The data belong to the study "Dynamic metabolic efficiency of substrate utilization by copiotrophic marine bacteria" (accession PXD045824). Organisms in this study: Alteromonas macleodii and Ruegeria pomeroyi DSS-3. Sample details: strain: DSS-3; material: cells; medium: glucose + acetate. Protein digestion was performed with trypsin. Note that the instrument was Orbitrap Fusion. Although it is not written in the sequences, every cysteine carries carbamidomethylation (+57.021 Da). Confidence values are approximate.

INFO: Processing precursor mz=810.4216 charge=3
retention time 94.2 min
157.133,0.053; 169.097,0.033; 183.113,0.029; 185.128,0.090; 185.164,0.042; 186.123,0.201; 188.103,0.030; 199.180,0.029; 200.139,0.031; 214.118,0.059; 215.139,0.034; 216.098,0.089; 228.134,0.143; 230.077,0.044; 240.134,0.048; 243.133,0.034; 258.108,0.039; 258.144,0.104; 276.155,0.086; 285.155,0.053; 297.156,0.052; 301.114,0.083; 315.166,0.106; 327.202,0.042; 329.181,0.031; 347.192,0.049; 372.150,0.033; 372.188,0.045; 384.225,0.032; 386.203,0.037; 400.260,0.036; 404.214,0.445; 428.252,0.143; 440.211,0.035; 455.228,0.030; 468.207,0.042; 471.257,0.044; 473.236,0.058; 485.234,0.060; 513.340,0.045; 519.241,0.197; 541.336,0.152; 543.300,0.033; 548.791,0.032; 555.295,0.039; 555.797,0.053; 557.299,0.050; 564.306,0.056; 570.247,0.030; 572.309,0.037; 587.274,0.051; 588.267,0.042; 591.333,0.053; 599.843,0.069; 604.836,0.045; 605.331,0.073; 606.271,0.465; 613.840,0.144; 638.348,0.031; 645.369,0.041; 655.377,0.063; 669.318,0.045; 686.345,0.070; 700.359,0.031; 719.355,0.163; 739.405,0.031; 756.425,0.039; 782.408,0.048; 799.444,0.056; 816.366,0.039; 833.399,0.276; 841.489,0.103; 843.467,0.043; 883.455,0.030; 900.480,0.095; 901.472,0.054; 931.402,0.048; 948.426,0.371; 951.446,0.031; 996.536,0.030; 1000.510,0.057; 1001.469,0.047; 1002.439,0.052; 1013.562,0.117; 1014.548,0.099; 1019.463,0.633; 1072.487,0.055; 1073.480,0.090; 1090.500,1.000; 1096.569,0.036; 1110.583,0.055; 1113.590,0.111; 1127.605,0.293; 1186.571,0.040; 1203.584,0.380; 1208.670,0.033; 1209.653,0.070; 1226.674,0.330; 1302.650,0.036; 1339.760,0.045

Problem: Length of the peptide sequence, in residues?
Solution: The peptide has 24 residues.

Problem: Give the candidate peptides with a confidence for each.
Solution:
  GKEIINTSGLNVIAADNLSDGAEK | 99%

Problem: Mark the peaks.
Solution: 276.155: y2 | 347.192: y3 | 404.214: y4 | 519.241: y5 | 606.271: y6 | 719.355: y7 | 833.399: y8 | 948.426: y9 | 1019.463: y10 | 1090.500: y11 | 1203.584: y12 | 1302.650: y13 | 186.123: b2 | 315.166: b3 | 428.252: b4 | 541.336: b5 | 655.377: b6 | 756.425: b7 | 900.480: b9 | 1013.562: b10 | 1127.605: b11 | 564.306: b11(2+) | 1226.674: b12 | 613.840: b12(2+) | 1339.760: b13 | 258.144: y2-H2O | 329.181: y3-H2O | 386.203: y4-H2O | 588.267: y6-H2O | 816.366: y8-NH3 | 931.402: y9-NH3 | 1002.439: y10-NH3 | 1072.487: y11-H2O | 1073.480: y11-NH3 | 169.097: b2-NH3 | 297.156: b3-H2O | 638.348: b6-NH3 | 739.405: b7-NH3 | 883.455: b9-NH3 | 996.536: b10-NH3 | 1110.583: b11-NH3 | 555.295: b11-H2O(2+) | 555.797: b11-NH3(2+) | 1208.670: b12-H2O | 1209.653: b12-NH3 | 604.836: b12-H2O(2+) | 605.331: b12-NH3(2+) | 513.340: a5 | 157.133: internal-IA-CO | 185.128: internal-IA | 188.103: internal-NT-CO | 200.139: internal-IN-CO | 214.118: internal-NV | 215.139: internal-EI-CO | 216.098: internal-NT | 228.134: internal-IN | 230.077: internal-DN | 243.133: internal-EI | 258.108: internal-AAD | 285.155: internal-GLN | 301.114: internal-ADN | 327.202: internal-LNV | 372.150: internal-AADN | 372.188: internal-SGLN | 384.225: internal-GLNV

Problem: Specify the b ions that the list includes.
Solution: b2, b3, b4, b5, b6, b7, b9, b10, b11, b12 and b13.

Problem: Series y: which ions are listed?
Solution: y2, y3, y4, y5, y6, y7, y8, y9, y10, y11, y12 and y13.

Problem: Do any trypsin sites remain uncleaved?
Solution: Cleavage was missed after K2, for a total of 1.

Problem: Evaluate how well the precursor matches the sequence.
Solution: That is an error of -0.6 ppm, since the calculated m/z is 810.4221.